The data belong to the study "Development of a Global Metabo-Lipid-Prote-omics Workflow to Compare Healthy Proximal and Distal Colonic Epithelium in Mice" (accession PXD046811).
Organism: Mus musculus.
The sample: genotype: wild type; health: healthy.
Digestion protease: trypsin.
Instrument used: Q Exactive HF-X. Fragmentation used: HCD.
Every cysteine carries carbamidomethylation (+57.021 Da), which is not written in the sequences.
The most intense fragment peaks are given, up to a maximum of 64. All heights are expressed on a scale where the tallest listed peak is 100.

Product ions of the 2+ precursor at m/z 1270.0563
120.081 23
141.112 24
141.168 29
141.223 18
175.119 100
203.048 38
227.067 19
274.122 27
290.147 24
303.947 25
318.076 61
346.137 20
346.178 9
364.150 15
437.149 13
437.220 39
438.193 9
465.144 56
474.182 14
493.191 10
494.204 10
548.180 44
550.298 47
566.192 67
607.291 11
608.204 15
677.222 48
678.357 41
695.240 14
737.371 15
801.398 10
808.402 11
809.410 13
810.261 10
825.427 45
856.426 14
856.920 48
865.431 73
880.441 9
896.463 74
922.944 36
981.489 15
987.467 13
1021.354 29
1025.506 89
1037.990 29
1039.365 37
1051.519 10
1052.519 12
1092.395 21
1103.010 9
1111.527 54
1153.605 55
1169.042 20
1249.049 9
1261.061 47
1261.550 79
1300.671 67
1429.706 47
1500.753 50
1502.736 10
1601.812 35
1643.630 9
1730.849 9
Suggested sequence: [+42.0106]-CDFTEDQTAEFKEAFQLFDR (prob. 99%)
Modified residues: acetylation on the N-terminus
Elemental formula: C112H159N27O39S
Calculated monoisotopic mass: 2538.1009 Da
Mass error: -1.1 ppm
Matched intensity: 82%
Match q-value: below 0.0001
Organism: Mus musculus
Precursor neutral mass: 2538.098 Da
Interpreted peaks: 175.119 y1, 290.147 y2, 550.298 y4, 678.357 y5, 825.427 y6, 896.463 y7, 1025.506 y8, 1153.605 y9, 1300.671 y10, 1429.706 y11, 1500.753 y12, 1601.812 y13, 801.398 y13 2+, 865.431 y14 2+, 922.944 y15 2+, 987.467 y16 2+, 1037.990 y17 2+, 1111.527 y18 2+, 1169.042 y19 2+, 203.048 b1, 318.076 b2, 465.144 b3, 566.192 b4, 695.240 b5, 810.261 b6, 1039.365 b8, 808.402 y6-NH3, 856.426 y14-H2O 2+, 856.920 y14-NH3 2+, 1103.010 y18-NH3 2+, 548.180 b4-H2O, 677.222 b5-H2O, 1021.354 b8-H2O, 1092.395 b9-H2O, 437.149 a3, 1261.061 precursor-H2O 2+, 1261.550 precursor-NH3 2+, 364.150 internal DFT, 474.182 internal TEDQ, 493.191 internal DFTE, 120.081 F immonium